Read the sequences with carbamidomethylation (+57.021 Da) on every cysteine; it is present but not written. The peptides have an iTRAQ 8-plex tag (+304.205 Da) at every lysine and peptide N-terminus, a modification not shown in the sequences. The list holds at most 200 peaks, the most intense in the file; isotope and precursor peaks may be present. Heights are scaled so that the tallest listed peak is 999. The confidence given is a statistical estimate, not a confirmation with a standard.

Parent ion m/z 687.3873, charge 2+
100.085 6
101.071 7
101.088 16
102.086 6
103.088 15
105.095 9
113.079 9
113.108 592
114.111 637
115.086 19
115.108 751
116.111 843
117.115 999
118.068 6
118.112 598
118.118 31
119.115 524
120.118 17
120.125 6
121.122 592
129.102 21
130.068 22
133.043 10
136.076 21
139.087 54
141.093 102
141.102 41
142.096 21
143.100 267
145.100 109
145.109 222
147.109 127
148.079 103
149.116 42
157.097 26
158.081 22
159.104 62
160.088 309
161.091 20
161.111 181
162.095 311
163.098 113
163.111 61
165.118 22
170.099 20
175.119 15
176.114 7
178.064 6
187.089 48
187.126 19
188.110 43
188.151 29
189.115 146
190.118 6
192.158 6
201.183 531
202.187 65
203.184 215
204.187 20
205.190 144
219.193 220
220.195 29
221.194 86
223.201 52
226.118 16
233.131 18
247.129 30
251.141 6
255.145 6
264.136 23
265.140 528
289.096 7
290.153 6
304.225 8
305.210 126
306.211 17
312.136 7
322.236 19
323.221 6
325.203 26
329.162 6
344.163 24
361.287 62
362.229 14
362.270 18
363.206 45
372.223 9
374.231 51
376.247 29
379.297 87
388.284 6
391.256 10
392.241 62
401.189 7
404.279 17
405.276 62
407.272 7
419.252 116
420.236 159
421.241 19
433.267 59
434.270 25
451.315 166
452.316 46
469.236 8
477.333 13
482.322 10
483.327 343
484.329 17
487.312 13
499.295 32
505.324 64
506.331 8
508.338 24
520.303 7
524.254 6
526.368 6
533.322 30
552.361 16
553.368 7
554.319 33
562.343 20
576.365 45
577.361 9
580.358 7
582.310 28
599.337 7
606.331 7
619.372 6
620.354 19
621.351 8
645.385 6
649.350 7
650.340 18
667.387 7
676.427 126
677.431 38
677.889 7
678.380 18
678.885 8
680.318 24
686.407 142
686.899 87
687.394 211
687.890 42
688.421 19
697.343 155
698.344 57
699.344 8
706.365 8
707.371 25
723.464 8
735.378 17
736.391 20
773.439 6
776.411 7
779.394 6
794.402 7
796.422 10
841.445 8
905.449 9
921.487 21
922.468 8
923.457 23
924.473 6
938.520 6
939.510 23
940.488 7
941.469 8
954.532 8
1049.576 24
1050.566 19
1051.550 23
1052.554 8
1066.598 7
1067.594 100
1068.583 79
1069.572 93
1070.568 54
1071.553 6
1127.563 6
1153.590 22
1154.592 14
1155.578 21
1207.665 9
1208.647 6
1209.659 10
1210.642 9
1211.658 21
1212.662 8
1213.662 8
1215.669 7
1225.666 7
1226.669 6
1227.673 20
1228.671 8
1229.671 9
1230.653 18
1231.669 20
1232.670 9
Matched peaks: 113.11 -> reporter; 114.11 -> reporter; 115.11 -> reporter; 116.11 -> reporter; 117.12 -> reporter; 118.11 -> reporter; 118.12 -> reporter; 119.12 -> reporter; 120.12 -> reporter; 121.12 -> reporter; 305.21 -> whole tag; 306.21 -> whole tag+i; 392.24 -> a1; 420.24 -> b1; 421.24 -> b1+i; 451.32 -> y1; 452.32 -> y1+i; 505.32 -> a2; 506.33 -> a2+i; 533.32 -> b2; 562.34 -> y2-H2O; 580.36 -> y2; 620.35 -> b3; 667.39 -> y3; 678.38 -> precursor-H2O(2+); 678.89 -> precursor-H2O(2+)+i; 776.41 -> b5-H2O; 841.45 -> y5; 905.45 -> b6-H2O; 923.46 -> b6; 954.53 -> y6
What it could be:
* DLSSSEK, 80%
Neutral mass: 1372.760 Da

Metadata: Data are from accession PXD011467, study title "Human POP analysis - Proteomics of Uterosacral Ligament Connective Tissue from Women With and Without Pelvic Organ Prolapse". This sample is of Homo sapiens origin. Recorded for this sample: material: uterosacral ligament connective tissue. Proteolysis: trypsin. Acquired on Q Exactive.